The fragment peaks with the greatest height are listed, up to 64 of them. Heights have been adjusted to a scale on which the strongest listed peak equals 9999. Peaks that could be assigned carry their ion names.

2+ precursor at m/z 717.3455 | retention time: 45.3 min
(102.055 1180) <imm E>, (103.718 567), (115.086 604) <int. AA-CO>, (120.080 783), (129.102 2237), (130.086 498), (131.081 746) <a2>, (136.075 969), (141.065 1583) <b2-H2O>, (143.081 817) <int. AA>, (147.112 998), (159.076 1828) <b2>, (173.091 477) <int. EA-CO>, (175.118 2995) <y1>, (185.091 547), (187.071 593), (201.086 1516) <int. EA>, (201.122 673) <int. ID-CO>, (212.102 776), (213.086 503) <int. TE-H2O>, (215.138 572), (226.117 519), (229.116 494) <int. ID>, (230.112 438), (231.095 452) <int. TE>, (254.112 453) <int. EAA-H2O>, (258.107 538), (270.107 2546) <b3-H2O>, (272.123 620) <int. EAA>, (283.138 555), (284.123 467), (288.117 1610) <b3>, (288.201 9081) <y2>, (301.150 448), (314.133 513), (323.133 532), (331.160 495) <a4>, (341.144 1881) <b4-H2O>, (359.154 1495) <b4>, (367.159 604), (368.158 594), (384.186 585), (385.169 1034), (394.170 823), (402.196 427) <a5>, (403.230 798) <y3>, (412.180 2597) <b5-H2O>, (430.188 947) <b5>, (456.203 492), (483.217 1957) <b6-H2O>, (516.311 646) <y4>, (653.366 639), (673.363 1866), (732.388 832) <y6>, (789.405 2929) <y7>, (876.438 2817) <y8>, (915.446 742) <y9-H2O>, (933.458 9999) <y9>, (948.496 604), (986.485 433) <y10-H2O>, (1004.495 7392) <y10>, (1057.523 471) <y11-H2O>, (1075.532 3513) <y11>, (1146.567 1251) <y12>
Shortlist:
#1 GTEAAAGSGSEIDIR [99%]
Modifications: none; Formula: C57H96N18O25; Monoisotopic mass: 1432.6794 Da; Mass error: -2.1 ppm; Matched intensity: 78%; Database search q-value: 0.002; Organism: Homo sapiens; Residues whose order the peaks leave open: G1-T2, S10-E11

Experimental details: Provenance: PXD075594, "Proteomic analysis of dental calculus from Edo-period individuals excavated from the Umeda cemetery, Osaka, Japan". Origin (species): Homo sapiens. Calculus (<10 mg) decalcified with EDTA (Tryps-IN protocol); EDTA supernatant and washed pellet fractions digested with trypsin and Lys-C, C18 StageTip cleanup; LC-MS/MS on Orbitrap Q Exactive Plus. Conditions of this sample: material: dental calculus (archaeological). Protease used: trypsin. Note that the data were acquired on Q Exactive Plus with HCD fragmentation.